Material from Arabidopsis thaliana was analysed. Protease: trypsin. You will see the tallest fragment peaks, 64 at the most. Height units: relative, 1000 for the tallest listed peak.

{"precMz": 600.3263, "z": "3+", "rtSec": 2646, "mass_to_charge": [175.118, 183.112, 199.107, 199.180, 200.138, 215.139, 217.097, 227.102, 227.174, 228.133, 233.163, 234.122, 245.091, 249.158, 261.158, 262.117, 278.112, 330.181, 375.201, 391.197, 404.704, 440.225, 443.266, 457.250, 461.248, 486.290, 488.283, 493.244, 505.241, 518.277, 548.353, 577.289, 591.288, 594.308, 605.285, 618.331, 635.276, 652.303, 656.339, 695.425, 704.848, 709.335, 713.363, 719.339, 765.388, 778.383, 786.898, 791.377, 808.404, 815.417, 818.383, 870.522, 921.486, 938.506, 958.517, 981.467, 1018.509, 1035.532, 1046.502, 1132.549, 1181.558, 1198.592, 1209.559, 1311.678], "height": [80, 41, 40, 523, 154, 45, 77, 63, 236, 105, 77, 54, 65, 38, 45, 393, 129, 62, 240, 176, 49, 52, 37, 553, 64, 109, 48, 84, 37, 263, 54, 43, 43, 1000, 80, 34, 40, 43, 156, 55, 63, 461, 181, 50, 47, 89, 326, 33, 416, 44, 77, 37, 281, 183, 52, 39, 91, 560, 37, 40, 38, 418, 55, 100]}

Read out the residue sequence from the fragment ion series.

The precursor ion (m/z 600.3263, charge 3+) has a neutral mass of 1797.957 Da.

Beginning at water plus a proton (19.018), read the y ions from the C-terminus:
y1 175.118: +156.100 = R
y ion 457.250: +282.132 = a gap (residues unknown)
y ion 594.308: +137.058 = H
y ion 709.335: +115.027 = D
y ion 808.404: +99.069 = V
y ion 921.486: +113.082 = L/I
y ion 1035.532: +114.046 = N
y ion 1198.592: +163.060 = Y
y ion 1311.678: +113.086 = L/I
Last y ion to whole peptide (MH+): 487.29 = a gap (residues unknown)

b-ion series, N-terminus onward, starting at 1.007 (a proton):
b2 227.174: +226.167 = perhaps L/I + L/I
b4 488.283: +261.109 = tentatively F + N, order unknown

Partial sequence: [gap 226.167][gap 261.109]LYNLVDH[gap 282.132]R. Any L could be I.

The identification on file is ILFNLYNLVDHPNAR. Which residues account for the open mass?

226.167: IL, 226.168 by calculation
261.109: FN, 261.111 by calculation
282.132: PNA, 282.133 by calculation
The peptide's calculated mass is 1797.953 Da.

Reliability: confident
Fragment annotation:
* 175.118 = y1
* 457.250 = y4
* 594.308 = y5
* 709.335 = y6
* 808.404 = y7
* 404.704 = y7^2
* 921.486 = y8
* 461.248 = y8^2
* 1035.532 = y9
* 1198.592 = y10
* 1311.678 = y11
* 656.339 = y11^2
* 713.363 = y12^2
* 786.898 = y13^2
* 227.174 = b2
* 488.283 = b4
* 440.225 = y4-NH3
* 791.377 = y7-NH3
* 1018.509 = y9-NH3
* 1181.558 = y10-NH3
* 591.288 = y10-NH3^2
* 704.848 = y12-NH3^2
* 778.383 = y13-NH3^2
* 199.180 = a2
* 200.138 = internal NL-CO
* 228.133 = internal NL
* 233.163 = internal LF-CO
* 234.122 = internal FN-CO
* 261.158 = internal LF
* 262.117 = internal FN
* 278.112 = internal YN
* 375.201 = internal LFN
* 391.197 = internal NLY
* 505.241 = internal NLYN